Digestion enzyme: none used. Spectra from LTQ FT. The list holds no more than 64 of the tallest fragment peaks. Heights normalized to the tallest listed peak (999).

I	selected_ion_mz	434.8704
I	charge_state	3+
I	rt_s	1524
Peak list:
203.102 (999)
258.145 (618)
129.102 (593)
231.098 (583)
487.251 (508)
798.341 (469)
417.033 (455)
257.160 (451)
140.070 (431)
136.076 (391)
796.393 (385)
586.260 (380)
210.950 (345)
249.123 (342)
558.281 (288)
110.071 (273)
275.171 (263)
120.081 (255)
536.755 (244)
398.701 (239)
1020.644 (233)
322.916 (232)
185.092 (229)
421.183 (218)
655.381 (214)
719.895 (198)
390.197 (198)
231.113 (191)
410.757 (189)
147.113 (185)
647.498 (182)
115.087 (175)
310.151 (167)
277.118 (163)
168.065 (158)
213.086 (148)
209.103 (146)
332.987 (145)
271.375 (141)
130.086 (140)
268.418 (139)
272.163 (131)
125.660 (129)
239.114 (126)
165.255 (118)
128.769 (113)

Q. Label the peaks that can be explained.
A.
147.113	y1+
275.171	y2+
390.197	y3+
487.251	y4+
558.281	y5+
796.393	y7+
398.701	y7++
536.755	y9++
231.098	b2+
129.102	y1-H2O+
130.086	y1-NH3+
257.160	y2-H2O+
258.145	y2-NH3+
213.086	b2-H2O+
798.341	b7-H2O+
203.102	a2+
209.103	int HA
239.114	int TH
249.123	int EF-CO
277.118	int EF
310.151	int THA
421.183	int HAPD
110.071	immonium H
120.081	immonium F

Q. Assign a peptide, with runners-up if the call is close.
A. TEFETHAPDQK
Probability: 99%
Other contenders: nothing close